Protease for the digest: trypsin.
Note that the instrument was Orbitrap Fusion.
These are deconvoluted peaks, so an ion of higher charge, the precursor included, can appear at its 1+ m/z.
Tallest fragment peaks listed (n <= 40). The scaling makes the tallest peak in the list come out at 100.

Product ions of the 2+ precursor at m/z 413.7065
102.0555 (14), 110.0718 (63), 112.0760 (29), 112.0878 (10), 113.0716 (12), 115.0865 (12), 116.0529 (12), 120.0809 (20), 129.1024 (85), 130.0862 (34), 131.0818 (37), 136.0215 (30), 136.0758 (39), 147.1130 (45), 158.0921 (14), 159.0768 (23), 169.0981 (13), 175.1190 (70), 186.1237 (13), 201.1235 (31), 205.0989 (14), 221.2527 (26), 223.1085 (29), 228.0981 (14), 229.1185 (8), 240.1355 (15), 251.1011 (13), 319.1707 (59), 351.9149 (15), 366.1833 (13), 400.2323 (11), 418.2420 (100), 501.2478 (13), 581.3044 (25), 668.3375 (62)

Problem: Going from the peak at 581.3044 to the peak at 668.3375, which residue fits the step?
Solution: The residue matching the gap of 87.0331 is serine (S), residue mass 87.0320.

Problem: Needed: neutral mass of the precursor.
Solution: With 1.00728 as the proton mass, (m/z − 1.00728) × 2 = 825.398 Da.

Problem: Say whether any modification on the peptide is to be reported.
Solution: None.

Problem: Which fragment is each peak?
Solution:
175.1190: y1 +R
319.1707: y3 +SG
418.2420: y4 +V
581.3044: y5 +Y
668.3375: y6 +S
159.0768: b2 +AS
158.0921: y1-NH3
400.2323: y4-H2O
228.0981: b3-H2O
131.0818: a2
223.1085: SY-CO internal
251.1011: SY internal
112.0878: imm R-NH3
136.0758: imm Y

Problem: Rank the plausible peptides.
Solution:
1) ASSYVSGR (confidence 99%)

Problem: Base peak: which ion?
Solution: Ion: y4. m/z: 418.2420. Corresponds to the last 4 residues (VSGR), charge 1+.

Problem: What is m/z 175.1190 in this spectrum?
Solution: The signal at m/z 175.1190 is annotated y1: the last residue (R), charge 1+.

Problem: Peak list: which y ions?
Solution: y1, y3, y4, y5 and y6.